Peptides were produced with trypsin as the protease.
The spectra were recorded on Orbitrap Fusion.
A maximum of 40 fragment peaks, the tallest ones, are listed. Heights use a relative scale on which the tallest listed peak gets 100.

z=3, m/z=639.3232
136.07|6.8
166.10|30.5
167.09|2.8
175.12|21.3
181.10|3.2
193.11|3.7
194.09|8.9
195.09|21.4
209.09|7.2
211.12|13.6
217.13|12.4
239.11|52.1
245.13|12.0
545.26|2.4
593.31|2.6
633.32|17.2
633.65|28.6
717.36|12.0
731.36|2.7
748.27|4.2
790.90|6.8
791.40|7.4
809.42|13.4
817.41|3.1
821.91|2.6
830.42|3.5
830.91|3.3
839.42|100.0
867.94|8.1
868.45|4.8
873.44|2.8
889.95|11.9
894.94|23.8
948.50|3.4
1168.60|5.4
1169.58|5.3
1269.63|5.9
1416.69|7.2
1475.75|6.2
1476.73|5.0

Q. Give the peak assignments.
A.
ion	m/z
y1	175.12
y6	809.42
y9^2	593.31
y11^2	717.36
y12^2	790.90
y13^2	839.42
y14^2	889.95
b2	239.11
b6	731.36
y7-NH3	948.50
y9-NH3	1168.60
y10-NH3	1269.63
y11-NH3	1416.69
y13-H2O^2	830.42
y13-NH3^2	830.91
b9-H2O^2	545.26
a2	211.12
prec-H2O^3	633.32
prec-NH3^3	633.65
internal-PF-CO	217.13
internal-PF	245.13
imm(Y)	136.07
y12^2 isotope	791.40

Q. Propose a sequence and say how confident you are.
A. HTPFFTGYRPQFYVR
ID confidence: firm

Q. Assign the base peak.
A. m/z 839.42 represents y13^2, namely the last 13 residues (PFFTGYRPQFYVR), charge 2+.